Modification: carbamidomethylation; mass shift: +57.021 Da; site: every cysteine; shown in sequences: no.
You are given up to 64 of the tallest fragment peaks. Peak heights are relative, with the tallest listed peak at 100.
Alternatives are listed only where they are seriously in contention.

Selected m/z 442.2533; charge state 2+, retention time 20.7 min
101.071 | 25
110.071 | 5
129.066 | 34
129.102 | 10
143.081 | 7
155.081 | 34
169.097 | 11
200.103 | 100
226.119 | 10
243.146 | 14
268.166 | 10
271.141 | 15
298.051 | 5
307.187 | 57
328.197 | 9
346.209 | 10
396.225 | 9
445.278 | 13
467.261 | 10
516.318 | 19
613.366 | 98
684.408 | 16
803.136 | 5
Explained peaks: 101.071 is a2+, 129.066 is b2+, 129.102 is y1-H2O+, 143.081 is int AA, 169.097 is int AP, 200.103 is b3+, 243.146 is a4+, 268.166 is int PAV, 271.141 is b4+, 307.187 is y6++, 328.197 is y3-H2O+, 346.209 is y3+, 396.225 is int PAVQ, 445.278 is y4+, 467.261 is int PAVQA, 516.318 is y5+, 613.366 is y6+, 684.408 is y7+
Leading candidate: GAAAPAVQAK, 99%
PTMs: none; Precursor error: -0.3 ppm; Protein match: Small ribosomal subunit protein eS6 (BV898_01885, A0A1W0X9Z0); Species: Hypsibius exemplaris; Stretches of unproven order: G1-A2, Q8-K10

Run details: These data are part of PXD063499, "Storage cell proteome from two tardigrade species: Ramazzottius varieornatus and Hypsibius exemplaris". The study covers Ramazzottius varieornatus and Hypsibius exemplaris. Sample conditions: material: storage cells; treatment: starved 48 h. Protease: trypsin. The instrument was Orbitrap Exploris 480, and the fragmentation method was HCD.